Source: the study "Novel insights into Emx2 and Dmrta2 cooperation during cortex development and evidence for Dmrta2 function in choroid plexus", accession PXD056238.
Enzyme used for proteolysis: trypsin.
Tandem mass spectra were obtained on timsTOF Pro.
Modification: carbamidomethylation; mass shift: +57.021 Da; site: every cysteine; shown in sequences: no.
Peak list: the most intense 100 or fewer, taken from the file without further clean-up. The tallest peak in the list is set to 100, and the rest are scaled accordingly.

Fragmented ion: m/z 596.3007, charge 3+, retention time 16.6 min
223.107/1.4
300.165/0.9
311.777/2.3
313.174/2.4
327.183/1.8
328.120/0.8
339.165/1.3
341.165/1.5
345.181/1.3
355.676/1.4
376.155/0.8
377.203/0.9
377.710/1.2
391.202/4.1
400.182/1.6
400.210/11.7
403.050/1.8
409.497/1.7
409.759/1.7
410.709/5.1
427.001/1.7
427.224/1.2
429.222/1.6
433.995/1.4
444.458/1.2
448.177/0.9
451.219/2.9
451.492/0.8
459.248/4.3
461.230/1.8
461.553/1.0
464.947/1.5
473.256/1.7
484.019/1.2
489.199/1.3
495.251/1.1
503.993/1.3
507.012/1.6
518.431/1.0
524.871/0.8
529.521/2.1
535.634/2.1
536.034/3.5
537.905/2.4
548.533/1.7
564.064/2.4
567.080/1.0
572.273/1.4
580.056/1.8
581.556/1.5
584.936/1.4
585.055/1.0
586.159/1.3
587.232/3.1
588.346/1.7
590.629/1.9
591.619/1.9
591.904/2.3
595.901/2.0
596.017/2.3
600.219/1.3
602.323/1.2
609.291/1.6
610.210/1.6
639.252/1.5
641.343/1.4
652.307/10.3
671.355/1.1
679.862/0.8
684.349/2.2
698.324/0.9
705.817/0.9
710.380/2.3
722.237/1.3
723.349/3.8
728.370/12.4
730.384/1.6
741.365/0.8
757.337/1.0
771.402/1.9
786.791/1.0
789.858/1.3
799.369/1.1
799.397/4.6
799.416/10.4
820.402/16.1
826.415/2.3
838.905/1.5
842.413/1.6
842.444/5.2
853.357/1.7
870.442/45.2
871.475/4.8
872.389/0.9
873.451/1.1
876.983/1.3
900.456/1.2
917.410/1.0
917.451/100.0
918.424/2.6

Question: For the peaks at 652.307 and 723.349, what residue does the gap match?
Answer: Spacing 71.042 -> alanine (A), residue mass 71.037.

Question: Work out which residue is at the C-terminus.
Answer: Arginine, symbol R.

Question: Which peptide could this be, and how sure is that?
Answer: RNTTPTGAAPPAGMTSTR (confident, 99%)

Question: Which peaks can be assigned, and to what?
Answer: y9 = 917.451 | b9 = 870.442 | y8 = 820.402 | b7 = 728.370 | b8++ = 400.210 | y6 = 652.307 | y8++ = 410.709 | b8 = 799.397 | b8-H2O++ = 391.202 | y7 = 723.349 | p-NH3+++ = 590.629 | b4 = 473.256 | y13++ = 609.291 | b7-H2O++ = 355.676 | b6 = 671.355

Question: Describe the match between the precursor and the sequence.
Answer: Against the calculated m/z of 596.3003, the error is +0.6 ppm.